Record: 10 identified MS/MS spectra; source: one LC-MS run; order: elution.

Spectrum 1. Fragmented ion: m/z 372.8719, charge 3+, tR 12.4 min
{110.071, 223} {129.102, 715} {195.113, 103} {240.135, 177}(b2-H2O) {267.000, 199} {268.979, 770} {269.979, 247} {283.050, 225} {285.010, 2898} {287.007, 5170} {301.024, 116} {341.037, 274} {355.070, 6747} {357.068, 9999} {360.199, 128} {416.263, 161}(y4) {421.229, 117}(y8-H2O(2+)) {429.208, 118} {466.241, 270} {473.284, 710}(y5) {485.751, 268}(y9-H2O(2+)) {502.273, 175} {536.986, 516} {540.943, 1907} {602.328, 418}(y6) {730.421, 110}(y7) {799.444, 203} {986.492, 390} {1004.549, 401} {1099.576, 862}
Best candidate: KEEKEGGARL (0.90)
Mods: none
Precursor error: +0.3 ppm
Explained intensity: 6%
From protein: E3 ubiquitin-protein ligase CHIP (STUB1, Q9UNE7)
Neutral mass: 1115.594 Da

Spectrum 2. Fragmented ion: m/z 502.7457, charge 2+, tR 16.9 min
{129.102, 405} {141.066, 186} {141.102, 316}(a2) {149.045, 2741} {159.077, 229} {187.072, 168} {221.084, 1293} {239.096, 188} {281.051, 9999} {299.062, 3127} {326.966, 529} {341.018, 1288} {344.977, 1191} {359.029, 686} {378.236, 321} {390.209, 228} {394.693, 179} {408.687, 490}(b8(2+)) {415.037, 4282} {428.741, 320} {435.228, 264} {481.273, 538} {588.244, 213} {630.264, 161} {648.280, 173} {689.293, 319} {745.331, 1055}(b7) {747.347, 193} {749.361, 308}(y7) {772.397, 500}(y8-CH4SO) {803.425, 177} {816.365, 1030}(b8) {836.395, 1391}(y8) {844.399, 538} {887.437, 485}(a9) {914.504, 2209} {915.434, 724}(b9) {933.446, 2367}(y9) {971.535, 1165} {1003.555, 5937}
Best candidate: APSM(+15.99)DRAAVA (0.99)
Mods: oxidation on M4
Precursor error: +1.2 ppm
Explained intensity: 18%
From protein: Cytosolic 5'-nucleotidase 3A (NT5C3A, Q9H0P0)
Neutral mass: 1003.477 Da

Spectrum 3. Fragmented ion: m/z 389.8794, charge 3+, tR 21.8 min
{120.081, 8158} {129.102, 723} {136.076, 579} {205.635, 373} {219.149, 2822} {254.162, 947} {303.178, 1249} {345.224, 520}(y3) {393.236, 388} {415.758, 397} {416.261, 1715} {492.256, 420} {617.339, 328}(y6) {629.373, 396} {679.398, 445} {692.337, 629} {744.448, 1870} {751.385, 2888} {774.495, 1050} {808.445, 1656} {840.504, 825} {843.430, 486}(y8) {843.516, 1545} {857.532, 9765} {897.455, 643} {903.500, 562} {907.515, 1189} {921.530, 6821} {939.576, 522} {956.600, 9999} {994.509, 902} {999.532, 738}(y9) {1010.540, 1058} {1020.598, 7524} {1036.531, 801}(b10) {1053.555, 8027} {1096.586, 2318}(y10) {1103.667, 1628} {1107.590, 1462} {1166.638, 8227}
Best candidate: APRPESGQGRL (0.90)
Mods: none
Precursor error: +0.6 ppm
Explained intensity: 6%
From protein: Uncharacterized protein C10orf143 (C10orf143, A0A1B0GUT2)
Neutral mass: 1166.616 Da

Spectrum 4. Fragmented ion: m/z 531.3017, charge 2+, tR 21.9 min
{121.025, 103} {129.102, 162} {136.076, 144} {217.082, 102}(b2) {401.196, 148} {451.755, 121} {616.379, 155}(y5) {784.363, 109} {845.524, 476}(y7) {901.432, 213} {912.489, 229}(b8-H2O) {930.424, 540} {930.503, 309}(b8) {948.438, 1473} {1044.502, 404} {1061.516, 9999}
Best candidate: SETKQRTVL (0.90)
Mods: none
Precursor error: +1.1 ppm
Explained intensity: 9%
From protein: Protein SON (SON, P18583)
Neutral mass: 1060.589 Da

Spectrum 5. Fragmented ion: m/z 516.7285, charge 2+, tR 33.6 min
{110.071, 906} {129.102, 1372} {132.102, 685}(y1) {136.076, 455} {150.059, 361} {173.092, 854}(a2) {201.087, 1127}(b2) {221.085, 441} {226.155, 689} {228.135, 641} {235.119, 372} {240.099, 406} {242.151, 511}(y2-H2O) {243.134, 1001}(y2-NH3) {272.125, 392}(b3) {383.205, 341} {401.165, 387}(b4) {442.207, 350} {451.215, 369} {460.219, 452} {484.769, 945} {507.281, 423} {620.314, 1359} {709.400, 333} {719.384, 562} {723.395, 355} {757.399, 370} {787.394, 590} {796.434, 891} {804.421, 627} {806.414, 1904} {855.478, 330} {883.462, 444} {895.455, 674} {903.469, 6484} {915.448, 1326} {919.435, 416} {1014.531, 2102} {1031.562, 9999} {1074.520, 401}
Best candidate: AEAEQDEQL (0.90)
Mods: none
Precursor error: +1.7 ppm
Explained intensity: 12%
From protein: HUWE1-associated protein modifying stress responses 1 (HAPSTR1, Q14CZ0)
Neutral mass: 1031.442 Da

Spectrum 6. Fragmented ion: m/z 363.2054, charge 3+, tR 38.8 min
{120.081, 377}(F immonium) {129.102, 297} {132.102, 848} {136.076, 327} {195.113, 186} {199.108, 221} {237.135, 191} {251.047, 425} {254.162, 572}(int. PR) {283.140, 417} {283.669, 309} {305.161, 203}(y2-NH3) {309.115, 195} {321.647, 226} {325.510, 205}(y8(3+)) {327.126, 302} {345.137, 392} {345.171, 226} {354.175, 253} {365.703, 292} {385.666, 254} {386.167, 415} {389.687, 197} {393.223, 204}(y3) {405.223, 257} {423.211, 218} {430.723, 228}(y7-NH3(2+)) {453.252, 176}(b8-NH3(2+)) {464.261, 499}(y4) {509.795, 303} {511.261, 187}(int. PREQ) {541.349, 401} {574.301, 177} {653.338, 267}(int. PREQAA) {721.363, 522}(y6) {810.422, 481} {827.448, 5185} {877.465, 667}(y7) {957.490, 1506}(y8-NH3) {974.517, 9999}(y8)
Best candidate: LPREQAARF (0.99)
Mods: none
Precursor error: +0.9 ppm
Explained intensity: 55%
Neutral mass: 1086.594 Da

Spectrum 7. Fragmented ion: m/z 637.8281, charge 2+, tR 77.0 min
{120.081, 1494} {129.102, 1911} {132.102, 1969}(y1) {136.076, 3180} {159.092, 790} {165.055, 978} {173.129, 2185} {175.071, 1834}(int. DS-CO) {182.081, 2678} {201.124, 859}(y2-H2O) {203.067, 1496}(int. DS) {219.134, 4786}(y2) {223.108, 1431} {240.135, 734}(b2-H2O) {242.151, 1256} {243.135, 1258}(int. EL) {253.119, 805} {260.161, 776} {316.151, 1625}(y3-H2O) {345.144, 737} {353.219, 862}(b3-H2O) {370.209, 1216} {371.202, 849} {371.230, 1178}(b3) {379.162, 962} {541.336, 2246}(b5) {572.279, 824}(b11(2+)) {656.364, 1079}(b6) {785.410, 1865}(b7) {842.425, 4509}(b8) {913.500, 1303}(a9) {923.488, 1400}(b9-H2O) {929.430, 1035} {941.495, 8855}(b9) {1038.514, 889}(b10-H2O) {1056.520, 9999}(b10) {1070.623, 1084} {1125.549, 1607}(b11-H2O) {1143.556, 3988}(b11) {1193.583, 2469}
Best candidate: KELGLDEGVDSL (0.99)
Mods: none
Precursor error: +1.2 ppm
Explained intensity: 68%
From protein: DnaJ homolog subfamily C member 9 (DNAJC9, Q8WXX5)
Neutral mass: 1273.642 Da

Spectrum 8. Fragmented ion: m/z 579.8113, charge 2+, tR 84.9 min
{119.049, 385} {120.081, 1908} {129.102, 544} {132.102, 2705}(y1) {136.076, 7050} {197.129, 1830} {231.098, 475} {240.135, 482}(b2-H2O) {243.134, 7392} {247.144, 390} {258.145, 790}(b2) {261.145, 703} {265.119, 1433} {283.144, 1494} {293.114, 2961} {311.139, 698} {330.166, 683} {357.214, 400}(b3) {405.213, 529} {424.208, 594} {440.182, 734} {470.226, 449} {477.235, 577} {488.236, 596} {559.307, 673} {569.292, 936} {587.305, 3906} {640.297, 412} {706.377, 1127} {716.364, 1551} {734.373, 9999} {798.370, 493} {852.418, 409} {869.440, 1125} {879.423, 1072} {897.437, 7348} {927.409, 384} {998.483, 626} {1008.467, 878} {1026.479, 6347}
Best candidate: KEVIQEWNL (0.90)
Mods: none
Precursor error: -0.0 ppm
Explained intensity: 6%
From protein: Talin-1 (TLN1, Q9Y490)
Neutral mass: 1157.608 Da
Further peaks fit a co-eluting peptide: KETEVFYEL, charge 2, m/z 579.29; its peaks: y2 = 261.145; y3 = 424.208; b4 = 488.236; b5 = 587.305; b6 = 734.373; b7 = 897.437; b8 = 1026.479

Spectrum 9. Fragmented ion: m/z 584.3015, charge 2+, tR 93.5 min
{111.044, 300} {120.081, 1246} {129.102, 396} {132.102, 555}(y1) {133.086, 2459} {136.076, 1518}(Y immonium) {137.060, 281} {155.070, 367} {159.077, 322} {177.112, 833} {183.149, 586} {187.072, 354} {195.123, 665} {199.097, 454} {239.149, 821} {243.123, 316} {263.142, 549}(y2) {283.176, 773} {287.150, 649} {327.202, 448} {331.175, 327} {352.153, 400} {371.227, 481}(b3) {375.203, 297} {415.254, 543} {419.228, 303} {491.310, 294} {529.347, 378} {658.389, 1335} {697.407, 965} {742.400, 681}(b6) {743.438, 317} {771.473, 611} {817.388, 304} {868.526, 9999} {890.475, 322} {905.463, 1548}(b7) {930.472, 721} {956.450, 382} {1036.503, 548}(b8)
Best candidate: KELEEIYML (0.98)
Mods: none
Precursor error: -0.7 ppm
Explained intensity: 17%
Neutral mass: 1166.588 Da

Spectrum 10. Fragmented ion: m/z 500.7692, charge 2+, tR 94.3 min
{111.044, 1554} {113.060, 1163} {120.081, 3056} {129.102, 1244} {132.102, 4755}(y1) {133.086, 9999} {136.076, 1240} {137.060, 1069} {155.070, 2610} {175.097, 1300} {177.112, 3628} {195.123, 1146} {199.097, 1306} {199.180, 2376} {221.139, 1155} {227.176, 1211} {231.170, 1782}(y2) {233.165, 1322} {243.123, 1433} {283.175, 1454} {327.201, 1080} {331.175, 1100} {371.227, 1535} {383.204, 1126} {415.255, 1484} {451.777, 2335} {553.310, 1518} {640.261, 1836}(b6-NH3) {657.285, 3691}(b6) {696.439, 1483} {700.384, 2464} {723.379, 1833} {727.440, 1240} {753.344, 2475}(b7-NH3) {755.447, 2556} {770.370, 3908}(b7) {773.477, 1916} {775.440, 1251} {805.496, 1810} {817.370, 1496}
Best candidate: AENNIDLVL (0.90)
Mods: none
Precursor error: +0.2 ppm
Explained intensity: 22%
From protein: Lipid scramblase CLPTM1L (CLPTM1L, Q96KA5)
Neutral mass: 999.524 Da

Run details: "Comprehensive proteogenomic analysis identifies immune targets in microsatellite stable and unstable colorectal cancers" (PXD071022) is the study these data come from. The specimen is from Homo sapiens. Experimental condition: material: primary tumor tissue (colon); clinical group: colorectal adenocarcinoma; extract: HLA class I peptides (W6/32 immunoprecipitation). The analysis was done without digesting the sample with a protease. Source instrument: Orbitrap Ascend.